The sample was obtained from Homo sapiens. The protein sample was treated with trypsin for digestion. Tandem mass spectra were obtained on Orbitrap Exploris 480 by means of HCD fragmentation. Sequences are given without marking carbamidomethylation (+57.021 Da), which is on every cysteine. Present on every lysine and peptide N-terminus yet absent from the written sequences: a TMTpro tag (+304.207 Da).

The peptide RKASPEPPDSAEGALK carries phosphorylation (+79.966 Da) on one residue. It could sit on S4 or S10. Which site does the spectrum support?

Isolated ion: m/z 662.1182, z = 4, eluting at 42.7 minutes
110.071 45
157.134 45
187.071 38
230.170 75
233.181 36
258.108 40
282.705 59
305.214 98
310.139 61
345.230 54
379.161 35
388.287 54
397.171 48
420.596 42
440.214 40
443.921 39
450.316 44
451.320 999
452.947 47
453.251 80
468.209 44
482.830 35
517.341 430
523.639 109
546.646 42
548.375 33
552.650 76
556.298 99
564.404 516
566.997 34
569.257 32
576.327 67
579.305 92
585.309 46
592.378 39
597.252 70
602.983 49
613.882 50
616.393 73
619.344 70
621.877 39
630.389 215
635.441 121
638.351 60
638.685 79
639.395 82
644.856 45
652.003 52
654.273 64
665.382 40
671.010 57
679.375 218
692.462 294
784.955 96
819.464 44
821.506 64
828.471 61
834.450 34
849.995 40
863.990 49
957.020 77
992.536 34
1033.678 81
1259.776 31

S4 fits b6^3+ at 453.251, b9^3+ at 556.298 and b6^2+ at 679.375; the alternative, S10, fails to. The modification resides on S4; written in full, RKAS(ph)PEPPDSAEGALK.

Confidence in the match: 0.99
Annotation: 187.07 [int(EG)], 258.11 [int(AEG)], 282.71 [y2^2+], 305.21 [tag ion], 310.14 [int(PPD)], 397.17 [int(PPDS)], 451.32 [y1], 453.25 [b6^3+], 468.21 [int(PPDSA)], 482.83 [b3^2+], 517.34 [b4-H3PO4^2+], 556.30 [b9^3+], 564.40 [y2], 585.31 [b10^3+], 597.25 [int(PPDSAE)], 630.39 [b6-H3PO4^2+], 635.44 [y3], 644.86 [y10^2+], 652.00 [b12^3+], 671.01 [b13^3+], 679.38 [b6^2+], 692.46 [y4], 784.96 [b9-H3PO4^2+], 821.51 [y5], 828.47 [b10-H3PO4^2+], 863.99 [b11-H3PO4^2+], 957.02 [b13-H3PO4^2+], 992.54 [b14-H3PO4^2+], 1033.68 [b4-H3PO4], 1259.78 [b6-H3PO4]